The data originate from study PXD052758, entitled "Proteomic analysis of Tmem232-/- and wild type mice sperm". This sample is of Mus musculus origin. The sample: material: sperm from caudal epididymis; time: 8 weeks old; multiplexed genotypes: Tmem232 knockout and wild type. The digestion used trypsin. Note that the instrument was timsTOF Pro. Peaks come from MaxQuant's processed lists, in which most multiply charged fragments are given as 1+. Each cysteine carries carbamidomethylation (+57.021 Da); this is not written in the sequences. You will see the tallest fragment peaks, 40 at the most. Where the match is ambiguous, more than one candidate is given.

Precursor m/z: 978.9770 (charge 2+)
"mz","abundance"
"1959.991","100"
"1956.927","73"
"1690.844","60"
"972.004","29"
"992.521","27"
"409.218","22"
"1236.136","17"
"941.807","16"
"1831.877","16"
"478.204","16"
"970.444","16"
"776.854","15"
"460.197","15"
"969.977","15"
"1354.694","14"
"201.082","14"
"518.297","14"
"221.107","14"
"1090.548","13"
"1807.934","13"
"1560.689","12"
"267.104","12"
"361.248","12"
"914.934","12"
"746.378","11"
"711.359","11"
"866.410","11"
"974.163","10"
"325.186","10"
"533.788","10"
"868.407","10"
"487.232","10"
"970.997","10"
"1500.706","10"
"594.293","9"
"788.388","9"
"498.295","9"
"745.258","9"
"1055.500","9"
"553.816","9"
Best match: EHPNLFEWFCVHTLK
P(correct): 90%
Calculated mass: 1955.9352 Da; Bond coverage: 5 of 14; From protein: Protein disulfide isomerase Creld2 (Creld2, Q9CYA0); Location: 109-123; Species: Mus musculus; Stretches of unproven order: E1-H2, P3-N4, L5-E7, W8-V11, T13-K15
Marked peaks: b2 at 267.104, int PNL at 325.186, y3 at 361.248, b4-H2O at 460.197, b4 at 478.204, y4 at 498.295, y12-H2O^2+ at 788.388, prec-H2O^2+ at 969.977, prec-NH3^2+ at 970.444, y8 at 1090.548, y13 at 1690.844, prec at 1956.927